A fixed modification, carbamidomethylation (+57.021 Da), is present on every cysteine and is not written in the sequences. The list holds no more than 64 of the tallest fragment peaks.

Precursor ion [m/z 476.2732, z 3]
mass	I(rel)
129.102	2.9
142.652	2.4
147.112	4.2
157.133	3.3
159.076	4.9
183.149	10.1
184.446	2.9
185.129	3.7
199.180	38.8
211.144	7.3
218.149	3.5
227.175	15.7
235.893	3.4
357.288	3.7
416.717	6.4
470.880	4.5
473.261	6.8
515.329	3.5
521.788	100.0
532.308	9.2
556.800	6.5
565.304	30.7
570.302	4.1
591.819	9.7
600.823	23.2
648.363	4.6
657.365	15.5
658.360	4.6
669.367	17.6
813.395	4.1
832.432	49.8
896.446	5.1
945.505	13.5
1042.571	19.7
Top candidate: ILASPIYHNLSAK
Probability correct: 0.99
Not ruled out: n/a
Modified residues: none
Chemical formula: C66H107N17O18
Monoisotopic mass: 1425.7980 Da
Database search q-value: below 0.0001
Protein: Anion-transporting ATPase (FEAC_18510, A0A0D8FVU0)
Position in protein: 110-122
Protein's organism: Ferrimicrobium acidiphilum
Fragment annotation:
ion	m/z
y1-H2O	129.10
y1	147.11
int. LA-CO	157.13
int. AS	159.08
int. PI-CO	183.15
int. LA	185.13
a2	199.18
int. PI	211.14
y2	218.15
b2	227.18
y7 2+	416.72
y8 2+	473.26
y9 2+	521.79
y5	532.31
y10 2+	565.30
y11-H2O 2+	591.82
y11 2+	600.82
y12-H2O 2+	648.36
y12 2+	657.37
y6	669.37
y7	832.43
y8	945.51
y9	1042.57

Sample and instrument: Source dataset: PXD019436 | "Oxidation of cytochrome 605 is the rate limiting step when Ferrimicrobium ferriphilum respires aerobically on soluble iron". Source organism: Ferrimicrobium acidiphilum DSM 19497. Sample conditions: strain: DSM 19497; material: cells. Protein digestion was performed with trypsin. MS2 spectra: HCD, acquired on Orbitrap Fusion.